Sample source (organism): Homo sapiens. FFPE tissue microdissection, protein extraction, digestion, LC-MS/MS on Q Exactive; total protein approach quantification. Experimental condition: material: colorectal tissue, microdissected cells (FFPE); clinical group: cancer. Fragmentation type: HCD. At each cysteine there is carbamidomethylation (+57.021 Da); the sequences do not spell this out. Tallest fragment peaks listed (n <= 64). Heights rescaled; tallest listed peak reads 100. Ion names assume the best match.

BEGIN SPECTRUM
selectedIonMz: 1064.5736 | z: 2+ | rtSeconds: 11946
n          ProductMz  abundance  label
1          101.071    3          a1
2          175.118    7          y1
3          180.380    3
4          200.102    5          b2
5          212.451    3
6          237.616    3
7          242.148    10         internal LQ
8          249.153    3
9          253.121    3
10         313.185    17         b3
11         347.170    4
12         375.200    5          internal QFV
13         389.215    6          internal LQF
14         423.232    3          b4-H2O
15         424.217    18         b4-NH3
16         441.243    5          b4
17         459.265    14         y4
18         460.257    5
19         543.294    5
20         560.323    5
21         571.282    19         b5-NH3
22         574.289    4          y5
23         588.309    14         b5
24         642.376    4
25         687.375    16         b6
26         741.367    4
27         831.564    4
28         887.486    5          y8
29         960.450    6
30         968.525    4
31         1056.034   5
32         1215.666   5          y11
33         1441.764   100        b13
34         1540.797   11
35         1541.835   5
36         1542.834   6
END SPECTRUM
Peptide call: QALQFVPETQVSLLDNGLR
Confidence in the match: 99%
Molecular formula: C94H154N26O30
Monoisotopic mass: 2127.1324 Da
Explained intensity: 76%
Bonds covered: 11 of 18
Species: Homo sapiens
Neutral mass: 2127.133 Da
Residues the ladder does not order: Q1-A2, P7-E8, T9-V11, S12-L13, N16-L18